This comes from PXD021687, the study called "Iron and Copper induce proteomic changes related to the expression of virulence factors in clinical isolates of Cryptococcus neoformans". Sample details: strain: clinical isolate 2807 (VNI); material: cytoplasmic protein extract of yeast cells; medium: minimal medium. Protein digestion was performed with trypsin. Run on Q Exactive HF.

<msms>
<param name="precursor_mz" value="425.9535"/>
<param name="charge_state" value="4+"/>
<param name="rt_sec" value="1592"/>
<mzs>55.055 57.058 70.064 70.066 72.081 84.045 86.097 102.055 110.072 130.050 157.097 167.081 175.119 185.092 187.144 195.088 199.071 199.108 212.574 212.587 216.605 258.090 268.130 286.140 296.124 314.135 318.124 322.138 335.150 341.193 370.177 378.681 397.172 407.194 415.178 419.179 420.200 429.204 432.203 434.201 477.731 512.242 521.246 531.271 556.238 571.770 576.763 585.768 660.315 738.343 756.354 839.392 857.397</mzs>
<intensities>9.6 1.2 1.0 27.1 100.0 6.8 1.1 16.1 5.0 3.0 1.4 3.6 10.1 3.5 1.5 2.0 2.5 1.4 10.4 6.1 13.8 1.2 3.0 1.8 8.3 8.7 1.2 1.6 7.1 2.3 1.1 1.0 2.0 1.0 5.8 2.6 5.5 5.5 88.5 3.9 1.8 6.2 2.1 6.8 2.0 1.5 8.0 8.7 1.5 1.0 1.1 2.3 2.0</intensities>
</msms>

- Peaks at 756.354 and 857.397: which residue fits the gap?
  gap=101.043; residue=threonine (T); residue mass=101.048

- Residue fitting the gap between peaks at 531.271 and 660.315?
  For a gap of 129.044, the match is glutamate (E), with residue mass 129.043.

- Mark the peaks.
  175.119 y1 +R
335.150 y2 +C(+57.02)
432.203 y3 +P
216.605 y3 2+
531.271 y4 +V
660.315 y5 +E
195.088 b2 +HG
419.179 b4 +SH
556.238 b5 +H
322.138 b6 2+ +S
756.354 b7 +I
378.681 b7 2+
857.397 b8 +T
429.204 b8 2+
477.731 b9 2+ +P
521.246 b10 2+ +S
585.768 b11 2+ +E
318.124 y2-NH3
415.178 y3-NH3
738.343 b7-H2O
839.392 b8-H2O
420.200 b8-H2O 2+
512.242 b10-H2O 2+
576.763 b11-H2O 2+
157.097 internal-PS-CO
167.081 internal-PS-H2O
185.092 internal-PS
199.108 internal-TP
258.090 internal-PC(+57.02)
268.130 internal-TPS-H2O
286.140 internal-TPS
296.124 internal-PSE-H2O
314.135 internal-PSE
70.066 Imm-P
72.081 Imm-V
84.045 Imm-E-H2O
86.097 Imm-L/I
102.055 Imm-E
110.072 Imm-H

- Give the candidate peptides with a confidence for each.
  HGSHHSITPSEVPC(+57.02)R - almost certain

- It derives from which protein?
  S-methyl-5'-thioadenosine phosphorylase (CNAG_00165, J9VDD8), residues 87 to 101.